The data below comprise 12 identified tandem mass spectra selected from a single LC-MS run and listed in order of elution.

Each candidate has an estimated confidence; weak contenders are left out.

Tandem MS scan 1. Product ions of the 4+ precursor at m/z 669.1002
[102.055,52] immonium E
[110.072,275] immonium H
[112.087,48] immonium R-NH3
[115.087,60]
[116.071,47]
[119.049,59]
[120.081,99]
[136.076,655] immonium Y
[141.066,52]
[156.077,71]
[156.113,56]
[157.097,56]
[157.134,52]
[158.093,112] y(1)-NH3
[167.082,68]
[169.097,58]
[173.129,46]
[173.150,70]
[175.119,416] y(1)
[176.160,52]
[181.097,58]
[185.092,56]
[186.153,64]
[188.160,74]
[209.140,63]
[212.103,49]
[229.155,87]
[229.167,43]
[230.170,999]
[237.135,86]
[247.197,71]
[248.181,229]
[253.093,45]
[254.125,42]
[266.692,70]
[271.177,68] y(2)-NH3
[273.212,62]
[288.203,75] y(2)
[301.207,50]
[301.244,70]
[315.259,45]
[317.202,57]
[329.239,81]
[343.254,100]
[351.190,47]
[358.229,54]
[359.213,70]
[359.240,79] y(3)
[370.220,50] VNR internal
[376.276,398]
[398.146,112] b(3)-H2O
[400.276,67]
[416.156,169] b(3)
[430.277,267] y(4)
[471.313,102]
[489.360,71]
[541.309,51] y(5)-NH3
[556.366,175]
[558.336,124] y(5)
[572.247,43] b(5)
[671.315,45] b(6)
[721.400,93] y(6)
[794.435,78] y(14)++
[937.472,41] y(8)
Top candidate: YDHVGVGTGTVVNRPAISEYQAAIR
How sure: high
Source protein: Geranylgeranyl diphosphate reductase, chloroplastic (EMIHUDRAFT_432259, R1C779)

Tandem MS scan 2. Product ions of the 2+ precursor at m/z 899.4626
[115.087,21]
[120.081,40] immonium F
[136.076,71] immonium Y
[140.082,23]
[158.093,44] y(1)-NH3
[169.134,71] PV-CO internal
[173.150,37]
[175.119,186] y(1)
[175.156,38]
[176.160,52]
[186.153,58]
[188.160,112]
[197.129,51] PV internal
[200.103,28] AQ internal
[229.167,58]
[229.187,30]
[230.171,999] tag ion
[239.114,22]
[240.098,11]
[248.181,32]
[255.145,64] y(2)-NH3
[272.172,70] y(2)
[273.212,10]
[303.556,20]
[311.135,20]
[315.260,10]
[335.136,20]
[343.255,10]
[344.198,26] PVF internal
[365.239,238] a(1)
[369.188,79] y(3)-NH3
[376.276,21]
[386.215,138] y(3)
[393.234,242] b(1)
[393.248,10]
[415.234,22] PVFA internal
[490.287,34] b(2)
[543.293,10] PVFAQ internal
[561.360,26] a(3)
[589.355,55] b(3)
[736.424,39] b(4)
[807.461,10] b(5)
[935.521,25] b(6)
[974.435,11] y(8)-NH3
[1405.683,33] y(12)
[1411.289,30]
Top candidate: [TMT6plex]-YPVFAQQAYDNPR
How sure: very high
Source protein: Cytochrome f (petA, Q4G3D7)

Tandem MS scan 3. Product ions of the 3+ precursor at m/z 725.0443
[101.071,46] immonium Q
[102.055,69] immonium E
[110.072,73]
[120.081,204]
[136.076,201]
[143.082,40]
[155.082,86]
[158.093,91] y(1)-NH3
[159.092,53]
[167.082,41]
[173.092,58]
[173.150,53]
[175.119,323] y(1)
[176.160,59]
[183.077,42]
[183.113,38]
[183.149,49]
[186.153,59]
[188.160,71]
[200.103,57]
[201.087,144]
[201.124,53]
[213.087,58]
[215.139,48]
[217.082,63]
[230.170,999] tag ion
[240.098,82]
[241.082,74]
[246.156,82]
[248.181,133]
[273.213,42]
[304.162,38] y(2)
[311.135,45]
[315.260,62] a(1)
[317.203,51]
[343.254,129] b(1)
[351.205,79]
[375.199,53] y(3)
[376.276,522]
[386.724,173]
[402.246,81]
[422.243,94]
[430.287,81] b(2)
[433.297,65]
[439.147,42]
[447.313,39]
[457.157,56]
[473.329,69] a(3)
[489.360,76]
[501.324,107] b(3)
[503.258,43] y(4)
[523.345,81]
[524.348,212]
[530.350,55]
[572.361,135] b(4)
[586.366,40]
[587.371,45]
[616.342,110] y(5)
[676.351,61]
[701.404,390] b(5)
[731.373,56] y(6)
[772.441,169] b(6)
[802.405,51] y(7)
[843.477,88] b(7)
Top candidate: [TMT6plex]-LSAAEAAAEQAQADLQAER as its M+1 isotope
How sure: very high
Source protein: Uncharacterized protein (EHUX00137_LOCUS26794, A0A7S3WLS4)

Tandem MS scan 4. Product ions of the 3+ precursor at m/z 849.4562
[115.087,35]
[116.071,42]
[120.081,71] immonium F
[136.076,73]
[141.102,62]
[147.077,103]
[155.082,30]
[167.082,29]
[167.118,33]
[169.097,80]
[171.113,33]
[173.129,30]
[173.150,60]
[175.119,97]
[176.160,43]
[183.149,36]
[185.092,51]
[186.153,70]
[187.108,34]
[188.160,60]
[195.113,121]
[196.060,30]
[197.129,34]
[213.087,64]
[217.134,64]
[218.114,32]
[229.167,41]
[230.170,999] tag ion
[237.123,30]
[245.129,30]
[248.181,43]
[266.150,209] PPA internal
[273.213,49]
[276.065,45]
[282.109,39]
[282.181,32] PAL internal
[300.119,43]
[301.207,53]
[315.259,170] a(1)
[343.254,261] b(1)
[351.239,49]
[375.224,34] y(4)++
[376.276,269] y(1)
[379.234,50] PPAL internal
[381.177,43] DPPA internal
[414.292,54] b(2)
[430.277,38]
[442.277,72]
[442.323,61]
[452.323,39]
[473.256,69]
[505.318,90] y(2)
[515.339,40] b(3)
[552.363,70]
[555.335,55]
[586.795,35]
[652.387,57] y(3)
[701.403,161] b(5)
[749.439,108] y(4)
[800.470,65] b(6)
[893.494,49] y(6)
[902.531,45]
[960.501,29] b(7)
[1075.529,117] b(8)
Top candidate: [TMT6plex]-IATADVC[Carbamidomethyl]DPPALGAAGSPFEK[TMT6plex] as its M+1 isotope
How sure: very high
Source protein: Divinyl chlorophyllide a 8-vinyl-reductase, chloroplastic (EMIHUDRAFT_426672, R1D7A7)

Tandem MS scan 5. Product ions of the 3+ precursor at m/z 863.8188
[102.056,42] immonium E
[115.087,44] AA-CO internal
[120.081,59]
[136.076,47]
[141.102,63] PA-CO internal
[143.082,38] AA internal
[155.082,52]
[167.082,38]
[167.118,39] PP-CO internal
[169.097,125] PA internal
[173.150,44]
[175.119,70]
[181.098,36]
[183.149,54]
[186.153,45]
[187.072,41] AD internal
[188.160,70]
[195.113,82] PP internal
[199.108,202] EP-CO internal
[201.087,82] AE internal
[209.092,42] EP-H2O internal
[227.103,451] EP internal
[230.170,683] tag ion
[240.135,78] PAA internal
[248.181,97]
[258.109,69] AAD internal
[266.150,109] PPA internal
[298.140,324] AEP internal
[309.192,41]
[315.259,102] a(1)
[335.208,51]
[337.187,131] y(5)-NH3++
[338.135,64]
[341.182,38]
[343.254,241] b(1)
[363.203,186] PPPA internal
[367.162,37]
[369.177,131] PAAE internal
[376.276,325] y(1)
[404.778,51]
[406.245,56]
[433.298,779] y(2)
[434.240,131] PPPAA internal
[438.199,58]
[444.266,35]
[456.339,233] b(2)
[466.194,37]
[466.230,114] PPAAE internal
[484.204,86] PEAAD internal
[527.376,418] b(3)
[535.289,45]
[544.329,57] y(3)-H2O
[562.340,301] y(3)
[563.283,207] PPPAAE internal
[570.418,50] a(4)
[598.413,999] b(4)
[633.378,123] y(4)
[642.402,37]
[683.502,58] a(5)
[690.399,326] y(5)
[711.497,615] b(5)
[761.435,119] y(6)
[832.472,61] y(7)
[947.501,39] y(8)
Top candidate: [TMT6plex]-LLAALPPPAAEPEAADAAGAEGK[TMT6plex] as its M+1 isotope
How sure: very high
Source protein: PCI domain-containing protein (EMIHUDRAFT_463036, R1D2V9)

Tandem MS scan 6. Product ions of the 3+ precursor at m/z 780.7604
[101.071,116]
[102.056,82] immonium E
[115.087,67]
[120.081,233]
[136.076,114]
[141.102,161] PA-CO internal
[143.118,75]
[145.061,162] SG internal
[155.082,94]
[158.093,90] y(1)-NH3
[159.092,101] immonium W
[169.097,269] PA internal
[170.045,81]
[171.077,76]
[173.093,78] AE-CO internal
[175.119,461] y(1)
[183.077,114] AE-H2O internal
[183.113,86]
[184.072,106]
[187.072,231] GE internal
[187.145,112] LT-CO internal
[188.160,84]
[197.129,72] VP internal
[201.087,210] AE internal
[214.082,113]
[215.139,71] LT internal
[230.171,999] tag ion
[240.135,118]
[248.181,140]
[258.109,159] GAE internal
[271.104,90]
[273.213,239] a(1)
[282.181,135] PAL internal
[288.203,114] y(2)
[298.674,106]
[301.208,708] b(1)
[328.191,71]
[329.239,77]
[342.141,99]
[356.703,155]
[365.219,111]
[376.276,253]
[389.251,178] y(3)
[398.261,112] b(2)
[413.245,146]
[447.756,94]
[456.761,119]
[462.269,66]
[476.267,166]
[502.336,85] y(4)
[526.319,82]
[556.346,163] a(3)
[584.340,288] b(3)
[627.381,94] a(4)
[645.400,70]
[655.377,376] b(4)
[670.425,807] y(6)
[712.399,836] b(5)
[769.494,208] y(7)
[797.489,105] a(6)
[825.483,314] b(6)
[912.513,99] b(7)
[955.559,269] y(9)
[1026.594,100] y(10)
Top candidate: [TMT6plex]-APWAGLSGSGAEAGEVPALTLR as its M+1 isotope
How sure: very high
Source protein: Uncharacterized protein (EHUX00137_LOCUS48342, A0A7S3U326)

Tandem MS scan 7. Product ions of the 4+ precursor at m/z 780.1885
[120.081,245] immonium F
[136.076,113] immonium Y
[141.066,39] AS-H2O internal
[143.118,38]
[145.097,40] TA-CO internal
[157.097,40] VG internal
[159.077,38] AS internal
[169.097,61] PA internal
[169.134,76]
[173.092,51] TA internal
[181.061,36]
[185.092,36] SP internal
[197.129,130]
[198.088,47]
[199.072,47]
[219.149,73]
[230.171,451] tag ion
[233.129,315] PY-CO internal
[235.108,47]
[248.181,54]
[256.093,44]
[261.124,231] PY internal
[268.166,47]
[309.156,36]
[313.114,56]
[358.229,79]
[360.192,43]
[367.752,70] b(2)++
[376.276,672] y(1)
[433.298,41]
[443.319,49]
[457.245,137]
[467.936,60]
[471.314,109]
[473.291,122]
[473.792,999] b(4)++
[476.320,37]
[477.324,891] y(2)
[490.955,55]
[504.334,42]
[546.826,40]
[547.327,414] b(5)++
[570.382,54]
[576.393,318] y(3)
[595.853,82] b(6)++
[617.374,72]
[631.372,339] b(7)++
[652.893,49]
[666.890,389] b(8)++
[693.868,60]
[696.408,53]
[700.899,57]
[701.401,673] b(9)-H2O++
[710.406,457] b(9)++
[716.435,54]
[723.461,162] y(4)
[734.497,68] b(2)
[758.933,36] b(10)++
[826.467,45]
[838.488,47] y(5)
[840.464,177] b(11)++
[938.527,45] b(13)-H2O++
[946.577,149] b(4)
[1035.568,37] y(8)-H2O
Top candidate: [TMT6plex]-FK[TMT6plex]PDFPAASPYITAVGGTDFVTK[TMT6plex] as its M+1 isotope
How sure: very high

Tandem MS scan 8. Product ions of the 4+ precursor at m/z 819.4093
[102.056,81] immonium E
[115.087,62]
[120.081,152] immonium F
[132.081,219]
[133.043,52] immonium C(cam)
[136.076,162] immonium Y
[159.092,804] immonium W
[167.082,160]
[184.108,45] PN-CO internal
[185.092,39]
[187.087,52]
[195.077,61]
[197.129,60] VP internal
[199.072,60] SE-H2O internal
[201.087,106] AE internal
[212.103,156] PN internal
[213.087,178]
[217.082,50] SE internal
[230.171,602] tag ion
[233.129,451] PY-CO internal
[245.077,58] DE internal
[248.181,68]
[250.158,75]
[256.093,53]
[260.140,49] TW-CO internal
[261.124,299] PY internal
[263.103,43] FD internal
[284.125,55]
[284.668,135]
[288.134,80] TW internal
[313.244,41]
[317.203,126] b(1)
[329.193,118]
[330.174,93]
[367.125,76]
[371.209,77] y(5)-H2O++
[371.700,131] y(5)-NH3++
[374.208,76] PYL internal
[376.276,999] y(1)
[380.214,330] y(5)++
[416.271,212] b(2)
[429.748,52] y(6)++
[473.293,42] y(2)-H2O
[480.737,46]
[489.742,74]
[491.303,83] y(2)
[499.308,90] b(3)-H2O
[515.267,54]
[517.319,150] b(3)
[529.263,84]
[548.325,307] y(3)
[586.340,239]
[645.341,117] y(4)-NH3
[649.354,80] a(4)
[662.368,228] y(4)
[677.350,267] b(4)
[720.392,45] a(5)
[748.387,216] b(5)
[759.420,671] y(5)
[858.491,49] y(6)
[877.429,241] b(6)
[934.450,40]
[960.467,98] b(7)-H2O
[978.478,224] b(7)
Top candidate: [TMT6plex]-SVTC[Carbamidomethyl]AETPYLFDEGSELTWVPNGDK[TMT6plex] as its M+1 isotope
How sure: very high

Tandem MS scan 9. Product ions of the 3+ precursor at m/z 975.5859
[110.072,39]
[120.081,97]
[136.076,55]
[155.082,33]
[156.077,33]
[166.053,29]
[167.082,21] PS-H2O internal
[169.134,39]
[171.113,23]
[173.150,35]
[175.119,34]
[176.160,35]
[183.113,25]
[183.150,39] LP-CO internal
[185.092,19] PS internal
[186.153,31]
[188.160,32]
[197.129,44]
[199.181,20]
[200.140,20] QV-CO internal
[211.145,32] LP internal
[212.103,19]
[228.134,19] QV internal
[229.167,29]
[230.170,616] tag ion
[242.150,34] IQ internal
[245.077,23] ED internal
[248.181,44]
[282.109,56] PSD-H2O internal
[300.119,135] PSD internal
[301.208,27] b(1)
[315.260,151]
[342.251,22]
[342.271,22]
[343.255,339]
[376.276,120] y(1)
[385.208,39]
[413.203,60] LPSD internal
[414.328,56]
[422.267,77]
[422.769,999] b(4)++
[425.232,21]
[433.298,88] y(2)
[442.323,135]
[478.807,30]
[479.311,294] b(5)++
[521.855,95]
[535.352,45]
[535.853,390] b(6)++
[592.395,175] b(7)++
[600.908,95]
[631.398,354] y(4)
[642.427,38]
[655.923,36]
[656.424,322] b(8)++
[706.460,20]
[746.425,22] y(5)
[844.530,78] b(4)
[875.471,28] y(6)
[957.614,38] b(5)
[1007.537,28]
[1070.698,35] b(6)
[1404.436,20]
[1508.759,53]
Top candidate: [TMT6plex]-AK[TMT6plex]ADIIIQVLPSDLIEDPTGK[TMT6plex] as its M+1 isotope
How sure: very high
Source protein: Phosphoribulokinase, chloroplastic (EMIHUDRAFT_432636, R1E1E6)

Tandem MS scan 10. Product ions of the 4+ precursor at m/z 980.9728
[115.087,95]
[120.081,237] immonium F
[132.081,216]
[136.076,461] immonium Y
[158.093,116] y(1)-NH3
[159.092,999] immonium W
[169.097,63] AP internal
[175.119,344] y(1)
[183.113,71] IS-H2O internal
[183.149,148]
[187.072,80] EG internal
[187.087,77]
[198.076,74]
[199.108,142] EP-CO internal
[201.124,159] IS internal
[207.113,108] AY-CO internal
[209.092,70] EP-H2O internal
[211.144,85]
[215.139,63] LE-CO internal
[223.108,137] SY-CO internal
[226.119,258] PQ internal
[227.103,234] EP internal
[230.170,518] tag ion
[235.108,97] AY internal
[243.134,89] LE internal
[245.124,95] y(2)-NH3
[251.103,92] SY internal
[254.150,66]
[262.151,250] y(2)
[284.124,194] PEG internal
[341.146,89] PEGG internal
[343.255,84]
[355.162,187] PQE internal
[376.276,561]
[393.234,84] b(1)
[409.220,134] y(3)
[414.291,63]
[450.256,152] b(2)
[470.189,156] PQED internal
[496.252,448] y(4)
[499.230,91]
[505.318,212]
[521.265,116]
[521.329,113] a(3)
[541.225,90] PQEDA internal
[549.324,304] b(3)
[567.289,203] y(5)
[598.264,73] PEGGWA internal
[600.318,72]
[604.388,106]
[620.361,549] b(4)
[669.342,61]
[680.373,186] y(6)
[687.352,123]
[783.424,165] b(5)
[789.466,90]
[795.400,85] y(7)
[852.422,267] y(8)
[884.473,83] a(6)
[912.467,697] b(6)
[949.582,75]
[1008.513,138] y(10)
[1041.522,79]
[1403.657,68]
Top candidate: [TMT6plex]-YGVAYEPEGGWAPQEDAISYADLEAGVGDIASFSR as its M+1 isotope
How sure: high
Source protein: S1 motif domain-containing protein (EMIHUDRAFT_69198, R1B4C7)

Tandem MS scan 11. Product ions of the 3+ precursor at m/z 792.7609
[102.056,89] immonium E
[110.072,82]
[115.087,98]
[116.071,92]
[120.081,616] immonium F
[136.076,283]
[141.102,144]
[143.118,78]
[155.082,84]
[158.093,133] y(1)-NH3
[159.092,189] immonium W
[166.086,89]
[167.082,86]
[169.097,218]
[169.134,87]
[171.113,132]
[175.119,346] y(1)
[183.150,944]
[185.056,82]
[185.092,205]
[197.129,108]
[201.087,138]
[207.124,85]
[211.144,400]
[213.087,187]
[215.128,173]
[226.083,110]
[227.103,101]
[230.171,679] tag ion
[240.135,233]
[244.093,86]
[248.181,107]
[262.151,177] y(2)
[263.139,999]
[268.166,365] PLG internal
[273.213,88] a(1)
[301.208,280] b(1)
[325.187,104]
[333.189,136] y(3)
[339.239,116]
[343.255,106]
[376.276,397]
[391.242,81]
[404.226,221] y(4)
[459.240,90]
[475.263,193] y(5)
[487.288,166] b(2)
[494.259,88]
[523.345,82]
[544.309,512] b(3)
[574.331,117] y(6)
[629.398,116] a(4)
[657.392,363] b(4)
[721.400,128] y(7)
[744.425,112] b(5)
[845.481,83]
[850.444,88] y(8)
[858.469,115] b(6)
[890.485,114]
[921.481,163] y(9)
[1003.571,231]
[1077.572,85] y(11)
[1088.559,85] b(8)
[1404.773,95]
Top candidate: [TMT6plex]-AWGLSNETPLGVAEFVAAASR as its M+1 isotope
How sure: very high

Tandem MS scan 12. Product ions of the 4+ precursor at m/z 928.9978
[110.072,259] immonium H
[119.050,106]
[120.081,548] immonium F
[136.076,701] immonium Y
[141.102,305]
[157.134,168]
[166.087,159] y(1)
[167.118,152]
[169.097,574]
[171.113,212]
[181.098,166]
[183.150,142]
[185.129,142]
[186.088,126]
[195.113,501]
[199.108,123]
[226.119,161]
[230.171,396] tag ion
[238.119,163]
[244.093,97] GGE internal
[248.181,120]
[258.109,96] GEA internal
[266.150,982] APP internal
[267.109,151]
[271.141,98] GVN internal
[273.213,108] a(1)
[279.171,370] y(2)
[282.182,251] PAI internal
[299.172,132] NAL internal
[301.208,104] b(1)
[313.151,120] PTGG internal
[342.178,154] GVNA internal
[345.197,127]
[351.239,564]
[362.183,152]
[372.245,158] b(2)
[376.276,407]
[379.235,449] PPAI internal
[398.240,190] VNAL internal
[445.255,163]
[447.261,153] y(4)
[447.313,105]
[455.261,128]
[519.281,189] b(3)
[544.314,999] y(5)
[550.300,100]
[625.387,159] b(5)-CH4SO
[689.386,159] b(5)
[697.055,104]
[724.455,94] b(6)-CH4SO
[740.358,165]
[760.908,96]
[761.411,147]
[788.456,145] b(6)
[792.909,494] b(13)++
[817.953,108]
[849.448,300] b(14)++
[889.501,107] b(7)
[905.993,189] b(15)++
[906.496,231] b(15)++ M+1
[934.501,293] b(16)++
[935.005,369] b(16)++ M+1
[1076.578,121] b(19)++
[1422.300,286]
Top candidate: [TMT6plex]-AAM[Oxidation]LGVTGC[Carbamidomethyl]LVHELLGVNALYPTGGLGGEAPPAIF as its M+2 isotope
How sure: high

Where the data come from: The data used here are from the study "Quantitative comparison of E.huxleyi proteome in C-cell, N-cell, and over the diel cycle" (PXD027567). Sample species: Emiliania huxleyi. Quantitative TMT proteomics of whole-cell Emiliania huxleyi proteome over a 24 hour light/dark cycle, and comparing calcifying C-cells with non-calcifying N-cells. The design samples time points across the diel cycle. Peptides were produced with trypsin as the protease. Fragment spectra were generated by HCD and measured on Q Exactive HF.